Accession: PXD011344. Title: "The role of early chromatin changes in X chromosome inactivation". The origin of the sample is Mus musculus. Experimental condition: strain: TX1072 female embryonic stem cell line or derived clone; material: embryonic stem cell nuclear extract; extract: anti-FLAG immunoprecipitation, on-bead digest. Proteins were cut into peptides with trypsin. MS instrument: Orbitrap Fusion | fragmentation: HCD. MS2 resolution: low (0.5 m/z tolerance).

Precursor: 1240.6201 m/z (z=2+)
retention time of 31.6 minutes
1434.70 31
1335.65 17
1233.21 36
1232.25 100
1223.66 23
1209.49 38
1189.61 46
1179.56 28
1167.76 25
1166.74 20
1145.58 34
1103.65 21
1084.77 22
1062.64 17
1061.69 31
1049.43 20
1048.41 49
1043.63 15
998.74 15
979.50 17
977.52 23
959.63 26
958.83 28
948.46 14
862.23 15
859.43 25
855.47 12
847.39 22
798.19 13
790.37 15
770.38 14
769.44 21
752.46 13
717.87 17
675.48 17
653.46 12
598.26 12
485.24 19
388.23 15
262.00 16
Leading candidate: KEQVPAGHSQGQVWTGDTWIQK [secure, 99%]
Calculated mass: 2479.2244 Da | Mass error: +0.5 ppm | Bonds covered: 7 of 21 | Species: Mus musculus | Order not shown by the fragments: K1-Q3, P5-A6, G7-W14, T15-G16, T18-W19, I20-K22
Peak annotations:
y19++	1048.41
b21++ or y21-H2O++	1167.76
y7+ or b8+	847.39
b4+	485.24
y5+	675.48
y18++	998.74
y3+	388.23
y6+	790.37
y8+	948.46
b6+	653.46